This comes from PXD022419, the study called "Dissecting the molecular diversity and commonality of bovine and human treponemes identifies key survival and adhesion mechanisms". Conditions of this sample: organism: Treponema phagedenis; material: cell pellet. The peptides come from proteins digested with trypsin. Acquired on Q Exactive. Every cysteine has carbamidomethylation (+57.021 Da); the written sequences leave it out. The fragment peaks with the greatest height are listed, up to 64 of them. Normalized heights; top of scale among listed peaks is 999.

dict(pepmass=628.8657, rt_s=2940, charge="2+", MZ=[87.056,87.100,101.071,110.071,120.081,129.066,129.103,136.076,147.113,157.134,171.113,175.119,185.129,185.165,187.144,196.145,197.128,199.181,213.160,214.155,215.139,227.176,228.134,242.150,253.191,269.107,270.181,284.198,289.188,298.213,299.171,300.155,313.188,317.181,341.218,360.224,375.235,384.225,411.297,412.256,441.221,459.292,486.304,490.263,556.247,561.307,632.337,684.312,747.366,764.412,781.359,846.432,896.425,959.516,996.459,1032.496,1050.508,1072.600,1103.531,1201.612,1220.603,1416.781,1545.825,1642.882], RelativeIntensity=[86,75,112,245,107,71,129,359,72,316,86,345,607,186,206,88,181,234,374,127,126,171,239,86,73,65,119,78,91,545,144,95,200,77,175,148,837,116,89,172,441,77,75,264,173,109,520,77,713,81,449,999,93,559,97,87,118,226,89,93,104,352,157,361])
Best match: AIIIVDAAN(+0.98)TVR (prob. 99%)
Molecular formula: C55H97N15O18 | Error: +2.6 ppm | Intensity explained: 50% | Bonds covered: 8 of 11 | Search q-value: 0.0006 | Measured neutral mass: 1255.717 Da | Stretches of unproven order: A1-I2, T10-V11
Fragment assignments:
- 157.134: a2
- 175.119: y1
- 185.129: b2
- 185.165: int IV-CO
- 199.181: int II-CO
- 213.160: int IV
- 227.176: int II
- 298.213: b3
- 375.235: y3
- 411.297: b4
- 490.263: y4
- 632.337: y6
- 747.366: y7
- 846.432: y8
- 959.516: y9
- 1072.600: y10